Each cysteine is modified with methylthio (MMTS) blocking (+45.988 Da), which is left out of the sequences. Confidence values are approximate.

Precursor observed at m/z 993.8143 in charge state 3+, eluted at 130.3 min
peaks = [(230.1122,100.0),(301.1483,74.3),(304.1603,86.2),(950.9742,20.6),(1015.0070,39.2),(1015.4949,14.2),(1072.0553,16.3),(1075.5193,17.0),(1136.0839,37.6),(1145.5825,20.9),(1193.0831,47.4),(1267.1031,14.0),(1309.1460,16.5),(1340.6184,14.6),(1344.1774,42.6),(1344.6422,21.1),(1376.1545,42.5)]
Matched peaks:
| m/z | ion |
|---|---|
| 304.1603 | y2 |
| 1145.5825 | y10 |
| 950.9742 | y16++ |
| 1015.0070 | y17++ |
| 1193.0831 | y20++ |
| 230.1122 | b2 |
| 301.1483 | b3 |
Call: TQAFM[Oxidation]DQLQEENNIRPIFIAANDER
Certainty: probable
Next best: none found
Monoisotopic mass: 2978.4192 Da | Precursor mass error: +0.6 ppm | Intensity explained: 62% | Bonds covered: 7 of 24 | Protein: Mitofusin FZO1 (FZO1, P38297) | Residues: 106-130 | Organism: Saccharomyces cerevisiae

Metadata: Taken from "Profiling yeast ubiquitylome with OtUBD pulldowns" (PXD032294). Material from Saccharomyces cerevisiae was analysed. The proteins were cleaved with trypsin. These spectra were measured on Q Exactive.